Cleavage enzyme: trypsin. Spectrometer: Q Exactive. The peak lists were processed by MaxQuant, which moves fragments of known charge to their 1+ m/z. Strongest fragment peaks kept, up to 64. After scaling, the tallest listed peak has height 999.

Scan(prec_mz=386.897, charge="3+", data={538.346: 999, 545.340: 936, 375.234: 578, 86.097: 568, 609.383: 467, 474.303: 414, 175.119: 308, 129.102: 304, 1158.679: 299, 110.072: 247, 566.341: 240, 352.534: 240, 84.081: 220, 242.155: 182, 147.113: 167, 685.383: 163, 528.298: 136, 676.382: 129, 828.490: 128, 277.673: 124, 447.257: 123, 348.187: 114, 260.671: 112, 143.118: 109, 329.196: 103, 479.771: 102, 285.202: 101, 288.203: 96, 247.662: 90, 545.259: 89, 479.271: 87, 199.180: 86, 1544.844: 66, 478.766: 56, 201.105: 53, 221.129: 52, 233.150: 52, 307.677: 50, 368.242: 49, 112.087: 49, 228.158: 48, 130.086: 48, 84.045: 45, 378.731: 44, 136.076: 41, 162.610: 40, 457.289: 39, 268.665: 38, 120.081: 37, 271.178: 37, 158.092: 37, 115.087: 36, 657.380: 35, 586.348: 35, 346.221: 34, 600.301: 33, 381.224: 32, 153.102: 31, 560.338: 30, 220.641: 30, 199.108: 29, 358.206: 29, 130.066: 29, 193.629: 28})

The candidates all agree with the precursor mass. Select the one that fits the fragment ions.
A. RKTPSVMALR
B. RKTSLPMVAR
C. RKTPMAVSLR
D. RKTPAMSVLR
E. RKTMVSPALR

Option C: RKTPMAVSLR.

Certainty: 99%
Labelled peaks:
| m/z | ion |
|---|---|
| 84.08 | immonium K-NH3 |
| 86.10 | immonium L/I |
| 112.09 | immonium R-NH3 |
| 158.09 | y1-NH3+ |
| 175.12 | y1+ |
| 193.63 | b3++ |
| 199.11 | int TP |
| 233.15 | b4-H2O++ |
| 242.16 | b4++ |
| 271.18 | y2-NH3+ |
| 285.20 | b2+ |
| 288.20 | y2+ |
| 307.68 | b5++ |
| 358.21 | y3-NH3+ |
| 368.24 | b3-H2O+ |
| 375.23 | y3+ |
| 381.22 | parent-NH3+++ |
| 474.30 | y4+ |
| 545.34 | y5+ |
| 676.38 | y6+ |
| 685.38 | b6+ |
| 1158.68 | parent+ |